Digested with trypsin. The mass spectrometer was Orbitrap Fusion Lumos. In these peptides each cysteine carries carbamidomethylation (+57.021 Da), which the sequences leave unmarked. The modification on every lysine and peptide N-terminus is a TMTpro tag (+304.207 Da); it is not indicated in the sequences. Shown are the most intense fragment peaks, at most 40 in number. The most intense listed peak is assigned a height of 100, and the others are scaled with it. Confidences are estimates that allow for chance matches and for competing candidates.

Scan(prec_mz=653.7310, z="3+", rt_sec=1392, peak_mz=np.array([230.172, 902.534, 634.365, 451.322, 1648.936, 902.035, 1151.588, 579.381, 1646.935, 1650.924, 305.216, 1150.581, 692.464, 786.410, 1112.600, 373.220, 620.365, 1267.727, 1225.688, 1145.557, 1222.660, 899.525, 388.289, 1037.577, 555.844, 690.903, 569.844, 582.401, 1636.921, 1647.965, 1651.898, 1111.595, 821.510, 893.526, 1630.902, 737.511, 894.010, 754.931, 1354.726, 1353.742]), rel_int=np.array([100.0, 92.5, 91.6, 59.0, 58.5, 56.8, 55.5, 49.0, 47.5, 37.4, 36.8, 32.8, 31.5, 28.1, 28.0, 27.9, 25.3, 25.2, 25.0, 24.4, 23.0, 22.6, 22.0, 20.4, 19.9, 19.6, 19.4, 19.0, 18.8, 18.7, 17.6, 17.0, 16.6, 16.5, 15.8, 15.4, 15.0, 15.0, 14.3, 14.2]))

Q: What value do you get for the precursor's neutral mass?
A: Computed: 1958.171 Da. Method: (m/z − 1.00728) × 3.

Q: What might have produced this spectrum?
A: KGQSEEIQK (prob. 99%)

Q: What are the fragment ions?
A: 634.365 = b6 2+; 451.322 = y1; 579.381 = y2; 305.216 = whole tag; 692.464 = y3; 1267.727 = b6; 1222.660 = y8; 1037.577 = y6; 690.903 = b7 2+; 569.844 = b5 2+; 821.510 = y4; 737.511 = b1; 754.931 = b8 2+